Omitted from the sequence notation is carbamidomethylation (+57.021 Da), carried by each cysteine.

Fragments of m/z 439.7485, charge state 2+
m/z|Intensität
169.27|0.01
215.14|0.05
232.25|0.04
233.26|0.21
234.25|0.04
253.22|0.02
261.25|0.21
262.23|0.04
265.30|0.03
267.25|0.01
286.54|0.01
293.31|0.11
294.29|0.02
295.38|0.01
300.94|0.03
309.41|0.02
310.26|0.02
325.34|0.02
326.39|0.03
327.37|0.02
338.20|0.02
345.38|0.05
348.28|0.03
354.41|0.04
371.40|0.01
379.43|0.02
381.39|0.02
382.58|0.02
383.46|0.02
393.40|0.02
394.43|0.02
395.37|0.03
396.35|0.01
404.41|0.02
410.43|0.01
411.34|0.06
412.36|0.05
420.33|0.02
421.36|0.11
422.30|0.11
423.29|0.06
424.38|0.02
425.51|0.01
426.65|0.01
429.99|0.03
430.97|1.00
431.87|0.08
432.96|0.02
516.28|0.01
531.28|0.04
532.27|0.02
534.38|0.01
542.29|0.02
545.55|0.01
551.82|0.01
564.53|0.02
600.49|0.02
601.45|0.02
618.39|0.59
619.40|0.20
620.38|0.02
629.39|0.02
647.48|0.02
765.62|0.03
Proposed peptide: LFSWLGR
How sure: 0.95
Monoisotopic mass: 877.4810 Da | Bond coverage: 5 of 6 | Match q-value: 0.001 | Species: Leishmania infantum | Order taken from the database: G6-R7
Fragment ions: 232.25 -> y2 | 345.38 -> y3 | 618.39 -> y5 | 765.62 -> y6 | 261.25 -> b2 | 348.28 -> b3 | 647.48 -> b5 | 215.14 -> y2-NH3 | 233.26 -> a2 | 430.97 -> precursor-H2O++ | 619.40 -> y5 isotope

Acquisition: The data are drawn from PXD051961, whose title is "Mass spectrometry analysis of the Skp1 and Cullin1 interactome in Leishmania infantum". In terms of species, the sample is from Leishmania infantum. Conditions of this sample: material: promastigote cells; genotype: parental Cas9 T7 (untagged control); treatment: anti-myc pull-down, no bait (control); extract: anti-myc immunoprecipitate, on-bead tryptic digest. The protease used was trypsin. Instrument = LTQ Orbitrap Velos; fragmentation = CID. Fragment tolerance: 0.5 m/z.